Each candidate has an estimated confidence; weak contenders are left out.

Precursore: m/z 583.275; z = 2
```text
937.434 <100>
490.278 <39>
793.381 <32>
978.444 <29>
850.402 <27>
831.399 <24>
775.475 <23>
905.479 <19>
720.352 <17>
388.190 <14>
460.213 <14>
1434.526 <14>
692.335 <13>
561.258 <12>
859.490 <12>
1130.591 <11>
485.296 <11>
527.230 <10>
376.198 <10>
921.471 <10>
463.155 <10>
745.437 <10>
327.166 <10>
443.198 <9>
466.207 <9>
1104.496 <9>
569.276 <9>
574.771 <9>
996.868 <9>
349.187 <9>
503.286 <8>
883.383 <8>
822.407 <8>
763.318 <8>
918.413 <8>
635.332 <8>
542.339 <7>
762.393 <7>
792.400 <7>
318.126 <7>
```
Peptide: DISGTSDPFAR
Certainty: 99%
Also possible: none
PTMs: none; Theoretical neutral mass: 1164.5411 Da; Bond coverage: 5 of 10; Protein: RasGAP-activating-like protein 1 (RASAL1, O95294); Location: 149-159; Measured neutral mass: 1164.535 Da; Residues whose order the peaks leave open: D1-I2, S6-D7, P8-R11
Assigned peaks: {"y4": 490.278, "y6": 692.335, "y7": 793.381, "y8": 850.402, "y9": 937.434, "y3-NH3": 376.198, "y7-H2O++": 388.190, "y9-H2O++": 460.213}

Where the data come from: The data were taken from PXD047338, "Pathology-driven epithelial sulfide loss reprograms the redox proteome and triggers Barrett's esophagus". The material is from Homo sapiens. Sample conditions: material: esophageal biopsy. Protease for the digest: trypsin. The data come from timsTOF Pro 2.